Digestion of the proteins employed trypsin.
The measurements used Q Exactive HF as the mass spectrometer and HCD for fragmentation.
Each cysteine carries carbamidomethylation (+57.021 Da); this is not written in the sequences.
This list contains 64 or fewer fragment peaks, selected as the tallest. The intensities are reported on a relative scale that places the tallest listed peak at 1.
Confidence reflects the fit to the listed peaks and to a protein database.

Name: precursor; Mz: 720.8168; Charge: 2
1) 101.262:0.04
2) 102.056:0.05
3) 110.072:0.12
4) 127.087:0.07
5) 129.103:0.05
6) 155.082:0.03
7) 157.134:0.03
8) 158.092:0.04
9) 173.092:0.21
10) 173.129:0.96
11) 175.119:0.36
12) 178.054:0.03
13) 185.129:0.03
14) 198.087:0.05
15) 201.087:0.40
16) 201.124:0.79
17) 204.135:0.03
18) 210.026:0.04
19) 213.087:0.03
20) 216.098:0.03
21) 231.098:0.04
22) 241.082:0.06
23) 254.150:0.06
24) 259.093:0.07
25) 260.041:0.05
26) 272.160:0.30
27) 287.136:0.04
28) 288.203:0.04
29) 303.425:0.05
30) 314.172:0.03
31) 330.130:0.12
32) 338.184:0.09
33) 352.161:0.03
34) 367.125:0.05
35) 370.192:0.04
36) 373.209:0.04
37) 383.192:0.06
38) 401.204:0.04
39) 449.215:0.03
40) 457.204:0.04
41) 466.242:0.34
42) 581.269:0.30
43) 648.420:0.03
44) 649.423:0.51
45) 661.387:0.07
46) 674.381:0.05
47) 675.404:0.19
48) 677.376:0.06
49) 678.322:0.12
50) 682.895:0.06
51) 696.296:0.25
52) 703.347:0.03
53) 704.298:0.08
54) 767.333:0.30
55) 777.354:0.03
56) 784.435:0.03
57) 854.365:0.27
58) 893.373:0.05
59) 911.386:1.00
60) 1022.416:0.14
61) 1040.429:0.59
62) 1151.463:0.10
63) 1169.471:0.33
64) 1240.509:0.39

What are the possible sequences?
SLAEEGSADDQYR (prob. 99%)

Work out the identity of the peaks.
175.119 is y1+, 338.184 is y2+, 466.242 is y3+, 581.269 is y4+, 696.296 is y5+, 767.333 is y6+, 854.365 is y7+, 911.386 is y8+, 1040.429 is y9+, 1169.471 is y10+, 1240.509 is y11+, 201.124 is b2+, 272.160 is b3+, 401.204 is b4+, 158.092 is y1-NH3+, 449.215 is y3-NH3+, 893.373 is y8-H2O+, 1022.416 is y9-H2O+, 1151.463 is y10-H2O+, 254.150 is b3-H2O+, 383.192 is b4-H2O+, 173.129 is a2+, 373.209 is a4+, 157.134 is int(LA-CO), 173.092 is int(AE-CO), 185.129 is int(LA), 198.087 is int(GSA-H2O), 201.087 is int(AE), 216.098 is int(GSA), 231.098 is int(EE-CO), 241.082 is int(EE-H2O), 259.093 is int(EE), 314.172 is int(LAE), 330.130 is int(AEE), 102.056 is immonium E

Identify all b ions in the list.
b2, b3 and b4.

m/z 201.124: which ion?
Assignment for m/z 201.124: b2+, i.e. the first 2 residues (SL), charge 1+.

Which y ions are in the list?
y1, y2, y3, y4, y5, y6, y7, y8, y9, y10 and y11.